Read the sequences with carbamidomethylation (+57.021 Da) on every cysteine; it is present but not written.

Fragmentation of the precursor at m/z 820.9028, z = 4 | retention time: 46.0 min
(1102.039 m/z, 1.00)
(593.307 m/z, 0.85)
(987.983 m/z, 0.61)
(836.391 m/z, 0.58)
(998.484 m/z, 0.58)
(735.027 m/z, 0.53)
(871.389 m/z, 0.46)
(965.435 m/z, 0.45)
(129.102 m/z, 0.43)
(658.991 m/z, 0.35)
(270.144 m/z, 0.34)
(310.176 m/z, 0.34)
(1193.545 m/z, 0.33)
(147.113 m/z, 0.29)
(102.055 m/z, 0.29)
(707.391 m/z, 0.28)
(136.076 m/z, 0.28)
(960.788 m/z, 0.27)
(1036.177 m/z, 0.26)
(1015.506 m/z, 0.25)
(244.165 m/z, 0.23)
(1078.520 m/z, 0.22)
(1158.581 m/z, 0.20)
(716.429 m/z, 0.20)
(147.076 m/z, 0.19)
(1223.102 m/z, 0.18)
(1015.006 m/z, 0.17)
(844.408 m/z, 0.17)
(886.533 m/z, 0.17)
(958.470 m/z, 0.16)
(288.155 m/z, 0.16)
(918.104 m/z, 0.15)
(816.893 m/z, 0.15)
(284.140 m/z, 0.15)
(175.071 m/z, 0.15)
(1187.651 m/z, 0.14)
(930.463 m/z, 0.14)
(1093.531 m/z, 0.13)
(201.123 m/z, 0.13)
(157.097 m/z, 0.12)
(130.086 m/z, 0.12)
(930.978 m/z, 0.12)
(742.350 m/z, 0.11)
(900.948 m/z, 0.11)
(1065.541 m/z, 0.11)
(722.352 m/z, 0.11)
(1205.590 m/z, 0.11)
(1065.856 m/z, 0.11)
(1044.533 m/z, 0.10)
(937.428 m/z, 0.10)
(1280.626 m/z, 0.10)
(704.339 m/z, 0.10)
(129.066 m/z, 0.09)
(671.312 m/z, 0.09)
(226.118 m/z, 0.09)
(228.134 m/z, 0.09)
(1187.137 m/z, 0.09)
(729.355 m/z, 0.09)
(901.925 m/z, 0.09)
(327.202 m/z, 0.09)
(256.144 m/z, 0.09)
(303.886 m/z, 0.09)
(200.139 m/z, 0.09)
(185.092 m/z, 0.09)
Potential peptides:
1. SSILQHERPTDRINPDDIDLENEPWYK 0.99
Modifications: none
Chemical formula: C143H218N40O49
Calculated mass: 3279.5796 Da
Precursor error: +0.7 ppm
Matched intensity: 71%
Protein: Isoform 2 of Sorbin and SH3 domain-containing protein 2 (SORBS2, O94875-2)
Protein positions: 266-292
Order not fixed by the main ion series: H6-D16, P24-W25
What each peak is:
mz,ion
102.055,Imm-E
129.102,y1-H2O
130.086,y1-NH3
136.076,Imm-Y
147.076,a2
147.113,y1
175.071,b2
200.139,internal IN-CO
201.123,internal SI
228.134,internal IN
256.144,internal PW-CO
270.144,b3-H2O
284.140,internal PW
288.155,b3
310.176,y2
593.307,y4
658.991,b17+++
704.339,y5-H2O
722.352,y5
735.027,b19+++
836.391,y6
918.104,y22+++
930.463,b16++
960.788,y23+++
965.435,y7
987.983,b17++
998.484,y24+++
1036.177,y25+++
1044.533,b18++
1078.520,y8
1093.531,b19-NH3++
1102.039,b19++
1158.581,b20++
1193.545,y9
1223.102,b21++

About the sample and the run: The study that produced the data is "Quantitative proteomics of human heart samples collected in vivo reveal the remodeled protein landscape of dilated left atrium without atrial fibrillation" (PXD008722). This sample is of Homo sapiens origin. Proteins were digested with trypsin. Acquisition: HCD on Q Exactive.